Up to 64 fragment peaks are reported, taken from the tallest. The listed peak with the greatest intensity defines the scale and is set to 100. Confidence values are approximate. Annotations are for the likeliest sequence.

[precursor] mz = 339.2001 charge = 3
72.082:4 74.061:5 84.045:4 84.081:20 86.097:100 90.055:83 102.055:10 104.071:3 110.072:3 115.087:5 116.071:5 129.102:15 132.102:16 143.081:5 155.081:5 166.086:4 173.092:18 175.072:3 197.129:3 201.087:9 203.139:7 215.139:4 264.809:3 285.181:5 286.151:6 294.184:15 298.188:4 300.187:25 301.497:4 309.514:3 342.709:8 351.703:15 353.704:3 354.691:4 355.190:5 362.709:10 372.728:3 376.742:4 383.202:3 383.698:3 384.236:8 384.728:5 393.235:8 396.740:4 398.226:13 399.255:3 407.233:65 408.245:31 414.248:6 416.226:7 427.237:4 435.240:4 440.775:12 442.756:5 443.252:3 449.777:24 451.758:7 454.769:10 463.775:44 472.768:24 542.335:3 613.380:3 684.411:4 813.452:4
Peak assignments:
ion	m/z
y1	90.055
y2	203.139
b2	286.151
b3	414.248
b4	542.335
b5	613.380
b6	684.411
b6(2+)	342.709
b7	813.452
b7(2+)	407.233
b8(2+)	463.775
b5-18(2+)	298.188
b7-18(2+)	398.226
b8-18(2+)	454.769
int(AA-28)	115.087
int(AA)	143.081
int(AE-28)	173.092
int(AE)	201.087
immonium E-18	84.045
immonium K-17	84.081
immonium L/I	86.097
immonium E	102.055
Putative IDs: {"REKKAAELA": "99%"}
Formula: C43H78N14O14; Monoisotopic mass: 1014.5822 Da; Precursor mass error: -3.7 ppm; Cleavages seen: 7 of 8; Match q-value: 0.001; Source protein: NADH dehydrogenase [ubiquinone] 1 beta subcomplex subunit 7 (NDUFB7, P17568); Protein positions: 115-123; Taxon: Homo sapiens; Residues whose order the peaks leave open: R1-E2

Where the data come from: The sample was obtained from Homo sapiens. Sample details: strain: HMy2.C1R transfected with HLA-B*40:02; material: B lymphoblastoid cells; extract: HLA class I-bound peptides (W6/32 immunoaffinity, acid elution). Keep in mind that nobody digested this sample with a protease before measuring it. Spectra were acquired by HCD fragmentation; the instrument was Q Exactive.